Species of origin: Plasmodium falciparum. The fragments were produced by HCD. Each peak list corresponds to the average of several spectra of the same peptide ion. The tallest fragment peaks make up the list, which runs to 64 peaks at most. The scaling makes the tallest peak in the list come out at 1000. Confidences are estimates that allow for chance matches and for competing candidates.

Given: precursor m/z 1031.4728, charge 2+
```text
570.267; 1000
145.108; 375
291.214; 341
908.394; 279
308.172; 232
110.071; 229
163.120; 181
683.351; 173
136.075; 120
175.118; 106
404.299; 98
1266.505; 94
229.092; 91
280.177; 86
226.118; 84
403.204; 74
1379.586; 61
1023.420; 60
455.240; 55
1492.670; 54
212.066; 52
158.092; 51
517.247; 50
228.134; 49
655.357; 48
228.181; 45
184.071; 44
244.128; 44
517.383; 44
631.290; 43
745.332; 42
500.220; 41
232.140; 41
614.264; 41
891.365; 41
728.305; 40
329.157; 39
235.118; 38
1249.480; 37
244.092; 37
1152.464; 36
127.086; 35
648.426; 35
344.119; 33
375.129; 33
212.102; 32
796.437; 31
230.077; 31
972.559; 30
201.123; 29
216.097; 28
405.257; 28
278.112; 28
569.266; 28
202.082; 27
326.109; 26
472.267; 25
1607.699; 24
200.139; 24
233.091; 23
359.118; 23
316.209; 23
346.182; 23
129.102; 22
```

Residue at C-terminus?
Arginine (R).

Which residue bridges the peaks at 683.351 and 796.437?
Delta = 113.086; match: leucine or isoleucine (L/I) (residue mass 113.084).

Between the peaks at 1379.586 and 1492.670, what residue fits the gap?
Gap 113.084: leucine or isoleucine (L/I), residue mass 113.084.

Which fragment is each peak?
- 175.12: y1
- 232.14: y2
- 346.18: y3
- 403.20: y4
- 517.25: y5
- 631.29: y6
- 745.33: y7
- 908.39: y8
- 1023.42: y9
- 1152.46: y10
- 1266.51: y11
- 1379.59: y12
- 1492.67: y13
- 1607.70: y14
- 308.17: b1
- 455.24: b2
- 570.27: b3
- 683.35: b4
- 796.44: b5
- 158.09: y1-NH3
- 329.16: y3-NH3
- 500.22: y5-NH3
- 614.26: y6-NH3
- 728.31: y7-NH3
- 891.37: y8-NH3
- 1249.48: y11-NH3
- 280.18: a1
- 655.36: a4
- 200.14: int(LN-CO)
- 216.10: int(NE-CO)
- 228.13: int(LN)
- 229.09: int(NN)
- 244.09: int(NE)
- 278.11: int(YN)
- 359.12: int(NED)
- 136.08: Y immonium
- 145.11: whole tag

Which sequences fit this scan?
- (itraq4)-YFDLLNEDYNNNGNGR (99%)

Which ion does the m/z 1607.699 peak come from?
m/z 1607.699 corresponds to y14, i.e. the last 14 residues (DLLNEDYNNNGNGR), charge 1+.

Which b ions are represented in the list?
b1, b2, b3, b4 and b5.

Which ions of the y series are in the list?
y1, y2, y3, y4, y5, y6, y7, y8, y9, y10, y11, y12, y13 and y14.